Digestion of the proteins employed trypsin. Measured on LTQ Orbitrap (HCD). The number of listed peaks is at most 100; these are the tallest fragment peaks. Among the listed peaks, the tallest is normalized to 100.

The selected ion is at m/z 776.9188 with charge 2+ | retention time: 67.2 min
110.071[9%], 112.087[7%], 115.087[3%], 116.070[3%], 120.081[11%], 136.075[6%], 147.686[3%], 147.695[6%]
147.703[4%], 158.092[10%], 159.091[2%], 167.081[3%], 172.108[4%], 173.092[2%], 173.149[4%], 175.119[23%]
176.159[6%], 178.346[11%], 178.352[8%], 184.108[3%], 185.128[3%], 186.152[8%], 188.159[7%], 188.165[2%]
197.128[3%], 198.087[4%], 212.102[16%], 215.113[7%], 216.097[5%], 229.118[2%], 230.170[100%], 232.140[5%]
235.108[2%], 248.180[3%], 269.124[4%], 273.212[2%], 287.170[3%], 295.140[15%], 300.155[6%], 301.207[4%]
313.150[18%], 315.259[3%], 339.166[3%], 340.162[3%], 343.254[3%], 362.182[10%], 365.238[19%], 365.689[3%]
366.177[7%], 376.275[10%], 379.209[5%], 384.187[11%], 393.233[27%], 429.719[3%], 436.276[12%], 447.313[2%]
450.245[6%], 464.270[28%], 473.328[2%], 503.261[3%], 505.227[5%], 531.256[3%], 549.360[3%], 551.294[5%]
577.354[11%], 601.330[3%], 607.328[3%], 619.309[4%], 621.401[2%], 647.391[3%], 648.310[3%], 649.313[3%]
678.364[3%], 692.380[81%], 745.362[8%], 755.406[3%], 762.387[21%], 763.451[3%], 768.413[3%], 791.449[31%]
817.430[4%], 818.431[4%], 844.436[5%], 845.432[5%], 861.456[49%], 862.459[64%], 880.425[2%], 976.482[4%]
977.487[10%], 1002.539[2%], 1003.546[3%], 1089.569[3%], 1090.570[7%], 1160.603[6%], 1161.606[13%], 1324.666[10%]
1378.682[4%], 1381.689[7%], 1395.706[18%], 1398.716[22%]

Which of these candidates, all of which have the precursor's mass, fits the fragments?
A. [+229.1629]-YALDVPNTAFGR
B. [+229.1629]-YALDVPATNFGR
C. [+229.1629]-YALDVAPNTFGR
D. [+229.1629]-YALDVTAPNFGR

A, which is [+229.1629]-YALDVPNTAFGR. Ion types: b and y; matched: 16 for A, 13 for B, 13 for C and 13 for D.

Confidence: 0.99
Assigned peaks: 112.09 imm(R-NH3); 120.08 imm(F); 136.08 imm(Y); 158.09 y1-NH3; 173.09 TA internal; 175.12 y1; 184.11 PN-CO internal; 185.13 AL internal; 197.13 VP internal; 198.09 NT-H2O internal; 212.10 PN internal; 215.11 y2-NH3; 216.10 NT internal; 229.12 LD internal; 230.17 cleaved tag; 232.14 y2; 295.14 PNT-H2O internal; 300.16 ALD internal; 313.15 PNT internal; 362.18 y3-NH3; 365.24 a1; 379.21 y3; 384.19 PNTA internal; 393.23 b1; 436.28 a2; 450.25 y4; 464.27 b2; 531.26 PNTAF internal; 549.36 a3; 551.29 y5; 577.35 b3; 648.31 y6-NH3; 692.38 b4; 745.36 y7-NH3; 762.39 y7; 763.45 a5; 791.45 b5; 844.44 y8-NH3; 861.46 y8; 976.48 y9; 1002.54 b7; 1089.57 y10; 1160.60 y11